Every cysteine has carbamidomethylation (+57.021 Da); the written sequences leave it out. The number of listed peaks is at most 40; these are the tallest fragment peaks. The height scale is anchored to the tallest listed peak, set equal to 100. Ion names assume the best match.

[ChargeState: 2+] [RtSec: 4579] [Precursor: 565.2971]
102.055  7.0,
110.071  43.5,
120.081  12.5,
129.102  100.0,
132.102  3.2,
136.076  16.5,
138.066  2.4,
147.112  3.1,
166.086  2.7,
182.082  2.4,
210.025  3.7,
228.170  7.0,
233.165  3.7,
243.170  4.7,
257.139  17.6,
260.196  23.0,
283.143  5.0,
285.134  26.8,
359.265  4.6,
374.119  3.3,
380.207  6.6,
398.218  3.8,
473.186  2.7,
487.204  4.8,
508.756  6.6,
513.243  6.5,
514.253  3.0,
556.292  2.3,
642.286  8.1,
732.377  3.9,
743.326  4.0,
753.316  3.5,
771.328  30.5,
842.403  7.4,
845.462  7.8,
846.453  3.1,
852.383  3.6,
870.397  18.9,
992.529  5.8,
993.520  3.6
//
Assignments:
y1: 132.10
y2: 260.20
y3: 359.27
y6: 732.38
y7: 845.46
y8: 992.53
b2: 285.13
b3: 398.22
b4: 513.24
b5: 642.29
b6: 771.33
b7: 870.40
y2-NH3: 243.17
b3-H2O: 380.21
b6-H2O: 753.32
b7-H2O: 852.38
a2: 257.14
a7: 842.40
parent-H2O^2: 556.29
internal VK: 228.17
internal DEE: 374.12
internal DEEV: 473.19
internal LDEE: 487.20
immonium E: 102.06
immonium H: 110.07
immonium F: 120.08
Hits:
1. HFLDEEVKL: very high, 99%
Modified residues: none | Monoisotopic mass: 1128.5815 Da | Mass error: -1.7 ppm | Cleavages seen: 8 of 8 | Protein match: Ferritin light chain (FTL, P02792) | Location: 133-141 | Measured neutral mass: 1128.580 Da | Order not shown by the fragments: none

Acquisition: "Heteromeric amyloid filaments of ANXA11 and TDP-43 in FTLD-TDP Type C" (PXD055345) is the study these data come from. The sample derives from Homo sapiens. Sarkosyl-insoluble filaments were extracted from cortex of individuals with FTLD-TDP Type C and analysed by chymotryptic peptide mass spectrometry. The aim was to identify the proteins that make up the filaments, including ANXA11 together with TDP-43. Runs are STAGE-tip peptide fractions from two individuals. Sample conditions: material: prefrontal cortex, sarkosyl-insoluble filament extract; clinical group: FTLD-TDP type C; extract: sarkosyl-insoluble, chymotrypsin digest; fraction: 1. Proteolytic enzyme: chymotrypsin. Acquired on Q Exactive Plus with HCD.